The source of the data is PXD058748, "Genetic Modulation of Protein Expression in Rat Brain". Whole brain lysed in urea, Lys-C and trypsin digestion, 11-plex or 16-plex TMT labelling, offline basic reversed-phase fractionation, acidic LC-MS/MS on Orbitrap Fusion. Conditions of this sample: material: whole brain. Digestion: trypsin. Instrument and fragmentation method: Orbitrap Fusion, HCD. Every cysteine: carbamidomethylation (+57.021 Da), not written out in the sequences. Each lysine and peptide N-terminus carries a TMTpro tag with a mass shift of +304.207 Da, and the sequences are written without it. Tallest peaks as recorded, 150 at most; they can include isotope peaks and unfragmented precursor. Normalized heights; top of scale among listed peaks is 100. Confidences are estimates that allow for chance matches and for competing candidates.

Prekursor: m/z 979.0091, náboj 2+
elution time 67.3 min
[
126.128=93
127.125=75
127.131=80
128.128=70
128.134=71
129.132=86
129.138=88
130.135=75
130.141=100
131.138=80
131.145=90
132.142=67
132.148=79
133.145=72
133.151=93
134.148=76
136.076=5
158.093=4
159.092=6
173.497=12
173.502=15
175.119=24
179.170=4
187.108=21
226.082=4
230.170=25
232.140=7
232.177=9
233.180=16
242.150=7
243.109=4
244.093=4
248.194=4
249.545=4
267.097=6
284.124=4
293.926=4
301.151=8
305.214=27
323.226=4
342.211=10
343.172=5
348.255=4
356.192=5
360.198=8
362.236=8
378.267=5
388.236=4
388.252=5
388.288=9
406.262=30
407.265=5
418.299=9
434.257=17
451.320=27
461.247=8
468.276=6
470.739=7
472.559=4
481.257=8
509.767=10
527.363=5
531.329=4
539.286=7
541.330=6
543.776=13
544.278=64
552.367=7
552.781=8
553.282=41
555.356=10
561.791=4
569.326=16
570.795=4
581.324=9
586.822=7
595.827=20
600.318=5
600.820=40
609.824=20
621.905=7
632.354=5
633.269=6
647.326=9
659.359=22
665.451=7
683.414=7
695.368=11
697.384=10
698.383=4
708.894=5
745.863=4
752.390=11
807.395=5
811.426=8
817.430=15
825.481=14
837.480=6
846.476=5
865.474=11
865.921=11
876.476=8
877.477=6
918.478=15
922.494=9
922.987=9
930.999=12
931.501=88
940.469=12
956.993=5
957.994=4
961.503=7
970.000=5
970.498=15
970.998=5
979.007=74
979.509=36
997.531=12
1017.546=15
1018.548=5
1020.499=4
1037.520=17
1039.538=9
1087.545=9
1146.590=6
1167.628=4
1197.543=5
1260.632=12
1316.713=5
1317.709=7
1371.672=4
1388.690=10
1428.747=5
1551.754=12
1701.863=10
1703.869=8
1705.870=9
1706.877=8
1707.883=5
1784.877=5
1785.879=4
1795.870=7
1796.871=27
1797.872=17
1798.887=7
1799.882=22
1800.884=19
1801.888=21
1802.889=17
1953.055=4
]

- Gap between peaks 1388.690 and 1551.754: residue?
  It works out to 163.064, which fits tyrosine (Y) (residue mass 163.063).

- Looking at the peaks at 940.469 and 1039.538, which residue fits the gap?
  The gap equals 99.069 and corresponds to valine (V), which has a residue mass of 99.068.

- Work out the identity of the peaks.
  reporter = 126.128, reporter = 127.125, reporter = 127.131, reporter = 128.128, reporter = 128.134, reporter = 129.132, reporter = 129.138, reporter = 130.135, reporter = 130.141, reporter = 131.138, reporter = 131.145, reporter = 132.142, reporter = 132.148, reporter = 133.145, reporter = 133.151, reporter = 134.148, immonium Y = 136.076, y1-NH3 = 158.093, immonium W = 159.092, y1 = 175.119, y2 = 232.140, intact tag = 305.214, y3-NH3 = 343.172, y3 = 360.198, a1 = 378.267, b1 = 406.262, b1 isotope = 407.265, y4 = 461.247, a2 = 541.330, b2 = 569.326, y5 = 647.326, b3 = 697.384, b3 isotope = 698.383, b4 = 811.426, y7 = 817.430, y8 = 918.478, b5 = 940.469, p-H2O++ = 970.000, p-NH3++ = 970.498, p-NH3++ isotope = 970.998, p++ = 979.007, p++ isotope = 979.509, y9 = 1017.546, y9 isotope = 1018.548, b6 = 1039.538, y10 = 1146.590, y11 = 1260.632, y12-NH3 = 1371.672, y12 = 1388.690, y13 = 1551.754

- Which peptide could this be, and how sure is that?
  TYQNEVTGLWTQGR (confidence 99%)

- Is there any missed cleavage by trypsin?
  Count: 0.

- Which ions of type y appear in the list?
  y1, y2, y3, y4, y5, y7, y8, y9, y10, y11, y12 and y13.

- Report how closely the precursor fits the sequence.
  Error in ppm: +0.5 (calculated m/z 979.0086).